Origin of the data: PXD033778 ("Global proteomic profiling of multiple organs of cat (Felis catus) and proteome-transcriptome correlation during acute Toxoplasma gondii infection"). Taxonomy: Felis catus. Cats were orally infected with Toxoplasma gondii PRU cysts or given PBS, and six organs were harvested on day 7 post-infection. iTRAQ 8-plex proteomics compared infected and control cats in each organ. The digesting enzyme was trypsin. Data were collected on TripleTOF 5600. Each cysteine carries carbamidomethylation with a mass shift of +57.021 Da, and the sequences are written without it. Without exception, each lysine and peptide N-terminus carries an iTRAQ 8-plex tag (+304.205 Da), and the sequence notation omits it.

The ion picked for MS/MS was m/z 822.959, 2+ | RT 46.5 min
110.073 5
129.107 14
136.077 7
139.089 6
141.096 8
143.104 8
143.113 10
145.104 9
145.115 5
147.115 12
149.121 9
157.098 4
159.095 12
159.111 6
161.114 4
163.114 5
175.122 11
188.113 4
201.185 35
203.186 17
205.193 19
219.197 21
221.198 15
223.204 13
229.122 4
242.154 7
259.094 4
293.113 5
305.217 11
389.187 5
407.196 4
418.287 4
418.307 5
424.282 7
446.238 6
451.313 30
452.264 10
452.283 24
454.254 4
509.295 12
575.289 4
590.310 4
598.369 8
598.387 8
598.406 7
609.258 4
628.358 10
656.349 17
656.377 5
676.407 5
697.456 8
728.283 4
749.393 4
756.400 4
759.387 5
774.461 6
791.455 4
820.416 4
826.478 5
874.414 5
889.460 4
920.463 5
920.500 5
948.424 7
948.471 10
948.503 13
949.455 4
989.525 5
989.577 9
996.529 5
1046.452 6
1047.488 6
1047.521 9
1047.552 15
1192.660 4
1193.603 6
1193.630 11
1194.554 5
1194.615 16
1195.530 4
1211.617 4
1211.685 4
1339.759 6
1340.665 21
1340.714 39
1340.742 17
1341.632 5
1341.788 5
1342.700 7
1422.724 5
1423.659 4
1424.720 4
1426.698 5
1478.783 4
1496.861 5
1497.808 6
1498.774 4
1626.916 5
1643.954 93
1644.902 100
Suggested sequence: FGFYEVFK
Certainty: very strong, 99%
PTMs: only the fixed ones | Molecular formula: C68[13C]14H117N15[15N]2O18 | Calculated mass: 1643.9173 Da | Explained intensity: 16% | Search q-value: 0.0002 | Protein: Solute carrier family 25 member 3 (SLC25A3, A0ABI7Z7D7) | Residues: 138-145
Labelled peaks: 451.313 = y1+, 452.283 = b1+, 1194.615 = b7+, 1047.552 = b6+, 509.295 = b2+, 1193.630 = y7+, 948.471 = b5+, 989.577 = y5+, 598.387 = y2+, 697.456 = y3+, 136.077 = immonium Y, 424.282 = a1+, 656.377 = b3+